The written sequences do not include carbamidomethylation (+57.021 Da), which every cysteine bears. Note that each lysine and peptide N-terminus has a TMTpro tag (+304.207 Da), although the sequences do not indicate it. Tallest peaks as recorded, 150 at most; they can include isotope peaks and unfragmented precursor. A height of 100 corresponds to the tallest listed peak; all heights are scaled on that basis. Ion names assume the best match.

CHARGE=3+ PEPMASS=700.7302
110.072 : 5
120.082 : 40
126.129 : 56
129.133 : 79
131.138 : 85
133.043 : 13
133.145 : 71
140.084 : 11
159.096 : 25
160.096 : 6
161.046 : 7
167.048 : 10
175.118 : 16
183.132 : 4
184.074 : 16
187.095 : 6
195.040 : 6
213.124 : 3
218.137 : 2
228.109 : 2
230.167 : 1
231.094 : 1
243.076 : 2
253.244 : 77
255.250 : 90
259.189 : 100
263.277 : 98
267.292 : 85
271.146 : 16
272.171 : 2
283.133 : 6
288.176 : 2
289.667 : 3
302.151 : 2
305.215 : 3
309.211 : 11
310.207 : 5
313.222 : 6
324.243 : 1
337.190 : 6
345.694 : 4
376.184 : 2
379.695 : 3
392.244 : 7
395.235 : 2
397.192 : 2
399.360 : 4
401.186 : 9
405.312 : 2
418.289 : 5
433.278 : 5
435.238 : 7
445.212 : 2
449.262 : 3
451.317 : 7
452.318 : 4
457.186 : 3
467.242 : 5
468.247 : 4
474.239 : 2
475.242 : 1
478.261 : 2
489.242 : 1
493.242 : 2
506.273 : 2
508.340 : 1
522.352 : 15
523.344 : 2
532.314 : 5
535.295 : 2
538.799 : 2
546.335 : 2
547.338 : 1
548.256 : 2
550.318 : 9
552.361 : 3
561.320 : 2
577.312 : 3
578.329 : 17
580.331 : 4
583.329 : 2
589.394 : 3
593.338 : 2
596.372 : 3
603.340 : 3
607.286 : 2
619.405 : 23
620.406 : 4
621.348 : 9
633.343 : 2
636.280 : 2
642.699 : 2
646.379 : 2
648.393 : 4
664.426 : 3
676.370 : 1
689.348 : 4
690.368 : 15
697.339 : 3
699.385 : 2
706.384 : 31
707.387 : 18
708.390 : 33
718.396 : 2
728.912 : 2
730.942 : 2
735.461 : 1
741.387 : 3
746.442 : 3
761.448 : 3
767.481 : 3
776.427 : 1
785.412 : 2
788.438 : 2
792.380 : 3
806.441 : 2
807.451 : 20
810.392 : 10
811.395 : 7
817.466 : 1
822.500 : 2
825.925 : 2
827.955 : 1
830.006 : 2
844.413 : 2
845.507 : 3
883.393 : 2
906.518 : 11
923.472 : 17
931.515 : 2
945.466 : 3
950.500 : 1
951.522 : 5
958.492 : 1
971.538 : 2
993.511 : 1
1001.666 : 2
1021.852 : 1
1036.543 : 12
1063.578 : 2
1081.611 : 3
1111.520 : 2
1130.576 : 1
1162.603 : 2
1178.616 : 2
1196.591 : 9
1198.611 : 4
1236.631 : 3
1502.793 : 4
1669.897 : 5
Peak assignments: immonium F = 120.082, tag reporter = 126.129, tag reporter = 129.133, tag reporter = 131.138, tag reporter = 133.145, whole tag = 305.215, y3(2+) = 310.207, b1 = 392.244, y5(2+) = 433.278, y1 = 451.317, y1+i = 452.318, y2 = 522.352, a2 = 550.318, b2 = 578.329, y3 = 619.405, y3+i = 620.406, b3-17 = 689.348, b3 = 706.384, b3+i = 707.387, b4-18 = 785.412, b5 = 950.500, b6 = 1063.578, b7 = 1178.616
Suggested sequence: SWQPFLDGVFPAK
How sure: 0.80
Measured neutral mass: 2099.169 Da

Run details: Species: Cricetulus griseus. Sample conditions: run type: fraction series; strain: CHO-K1 GS; material: cells; extract: tryptic peptides, high pH reversed-phase fraction; fraction: fraction 4. Peptides were generated by digestion with trypsin. Measured on timsTOF Pro.